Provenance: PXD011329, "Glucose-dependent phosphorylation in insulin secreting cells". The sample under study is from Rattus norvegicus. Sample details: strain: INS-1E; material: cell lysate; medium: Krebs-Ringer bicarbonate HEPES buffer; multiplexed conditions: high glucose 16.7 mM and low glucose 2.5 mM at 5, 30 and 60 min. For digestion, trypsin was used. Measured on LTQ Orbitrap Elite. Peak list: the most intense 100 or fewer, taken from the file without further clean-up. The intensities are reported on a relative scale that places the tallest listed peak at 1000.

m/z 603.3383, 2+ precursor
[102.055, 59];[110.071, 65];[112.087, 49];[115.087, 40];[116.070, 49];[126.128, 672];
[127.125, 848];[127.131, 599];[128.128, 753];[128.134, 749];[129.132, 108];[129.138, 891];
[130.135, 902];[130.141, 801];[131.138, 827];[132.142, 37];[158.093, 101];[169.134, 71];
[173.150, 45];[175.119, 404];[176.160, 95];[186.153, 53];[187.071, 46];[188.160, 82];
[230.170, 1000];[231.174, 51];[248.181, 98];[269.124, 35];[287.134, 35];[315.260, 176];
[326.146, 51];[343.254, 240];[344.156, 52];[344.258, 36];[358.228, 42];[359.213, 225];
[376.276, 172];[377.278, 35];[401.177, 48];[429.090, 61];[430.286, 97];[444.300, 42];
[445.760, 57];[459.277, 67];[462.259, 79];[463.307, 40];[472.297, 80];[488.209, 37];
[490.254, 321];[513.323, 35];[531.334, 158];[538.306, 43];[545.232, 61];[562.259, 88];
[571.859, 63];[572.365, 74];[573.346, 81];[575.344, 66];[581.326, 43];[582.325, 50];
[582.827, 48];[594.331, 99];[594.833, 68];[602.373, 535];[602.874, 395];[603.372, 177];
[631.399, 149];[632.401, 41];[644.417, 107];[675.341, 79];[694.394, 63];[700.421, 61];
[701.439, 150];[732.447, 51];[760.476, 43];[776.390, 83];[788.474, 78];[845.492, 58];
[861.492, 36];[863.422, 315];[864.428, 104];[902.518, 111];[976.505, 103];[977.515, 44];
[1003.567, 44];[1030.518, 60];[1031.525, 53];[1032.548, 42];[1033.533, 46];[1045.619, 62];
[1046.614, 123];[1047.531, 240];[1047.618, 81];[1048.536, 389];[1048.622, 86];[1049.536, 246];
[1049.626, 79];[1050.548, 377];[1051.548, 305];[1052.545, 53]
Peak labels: 175.119 is y1 | 562.259 is y6 | 675.341 is y7 | 776.390 is y8 | 863.422 is y9 | 343.254 is b1 | 430.286 is b2 | 531.334 is b3 | 644.417 is b4 | 701.439 is b5 | 788.474 is b6 | 845.492 is b7 | 902.518 is b8 | 158.093 is y1-NH3 | 287.134 is y2-NH3 | 344.156 is y3-NH3 | 401.177 is y4-NH3 | 488.209 is y5-NH3 | 545.232 is y6-NH3 | 513.323 is b3-H2O | 315.260 is a1 | 760.476 is a6 | 594.331 is precursor-H2O(2+) | 102.055 is E immonium | 112.087 is R-NH3 immonium | 230.170 is whole tag | 126.128 is reporter | 127.125 is reporter | 127.131 is reporter | 128.128 is reporter | 128.134 is reporter | 129.132 is reporter | 129.138 is reporter | 130.135 is reporter | 130.141 is reporter | 131.138 is reporter | 132.142 is reporter M+1 | 231.174 is whole tag M+1 | 344.258 is b1 M+1 | 594.833 is precursor-H2O(2+) M+1 | 864.428 is y9 M+1
Peptide: (+229.16)-LSTLGSGGER
Reliability: 99%
Modified residues: a TMT 6/10/11-plex tag on the N-terminus; Precursor error: +0.5 ppm; Source protein: Membrane-associated progesterone receptor component 2 (Pgrmc2, Q5XIU9); Residues: 10-19; Protein's organism: Rattus norvegicus; Precursor neutral mass: 1204.662 Da; Order not fixed by the main ion series: none